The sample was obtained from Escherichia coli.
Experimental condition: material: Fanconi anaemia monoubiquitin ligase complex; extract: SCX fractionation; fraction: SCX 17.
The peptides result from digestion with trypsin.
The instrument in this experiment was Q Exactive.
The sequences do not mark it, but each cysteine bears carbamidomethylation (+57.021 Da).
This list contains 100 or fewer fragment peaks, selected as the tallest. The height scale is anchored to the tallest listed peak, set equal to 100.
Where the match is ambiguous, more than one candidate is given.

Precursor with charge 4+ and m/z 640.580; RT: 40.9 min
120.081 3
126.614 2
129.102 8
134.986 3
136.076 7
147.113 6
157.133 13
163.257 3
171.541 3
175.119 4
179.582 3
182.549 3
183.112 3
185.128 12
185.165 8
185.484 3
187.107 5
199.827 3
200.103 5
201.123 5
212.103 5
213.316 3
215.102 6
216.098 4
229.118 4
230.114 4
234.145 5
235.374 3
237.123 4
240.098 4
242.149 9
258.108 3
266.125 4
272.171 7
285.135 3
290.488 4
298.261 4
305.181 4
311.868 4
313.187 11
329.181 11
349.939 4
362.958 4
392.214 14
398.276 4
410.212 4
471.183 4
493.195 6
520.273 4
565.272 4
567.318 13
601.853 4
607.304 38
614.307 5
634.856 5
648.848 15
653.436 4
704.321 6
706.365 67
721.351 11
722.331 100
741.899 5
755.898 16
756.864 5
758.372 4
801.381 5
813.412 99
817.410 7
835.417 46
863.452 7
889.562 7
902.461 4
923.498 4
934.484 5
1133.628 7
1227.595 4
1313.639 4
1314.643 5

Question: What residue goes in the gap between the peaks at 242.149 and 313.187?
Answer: Delta = 71.038; match: alanine (A) (residue mass 71.037).

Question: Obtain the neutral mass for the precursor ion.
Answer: Computed: 2558.291 Da. Method: (m/z − 1.00728) × 4.

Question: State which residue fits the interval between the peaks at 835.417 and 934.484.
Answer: The gap equals 99.067 and corresponds to valine (V), which has a residue mass of 99.068.

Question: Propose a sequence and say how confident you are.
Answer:
1) LAGALKVHVDEYDVDVIDSQSASK - high

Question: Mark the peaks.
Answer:
m/z 147.11: y1
m/z 234.15: y2
m/z 305.18: y3
m/z 392.21: y4
m/z 520.27: y5
m/z 607.30: y6
m/z 722.33: y7
m/z 835.42: y8
m/z 934.48: y9
m/z 185.13: b2
m/z 242.15: b3
m/z 313.19: b4
m/z 653.44: b7
m/z 889.56: b9
m/z 1133.63: b11
m/z 567.32: b11^2
m/z 648.85: b12^2
m/z 706.37: b13^2
m/z 755.90: b14^2
m/z 813.41: b15^2
m/z 129.10: y1-H2O
m/z 704.32: y7-H2O
m/z 817.41: y8-H2O
m/z 157.13: a2
m/z 187.11: internal VD-CO
m/z 200.10: internal AGA
m/z 201.12: internal ID-CO
m/z 215.10: internal VD
m/z 216.10: internal SQ
m/z 229.12: internal ID
m/z 493.20: internal YDVD
m/z 136.08: immonium Y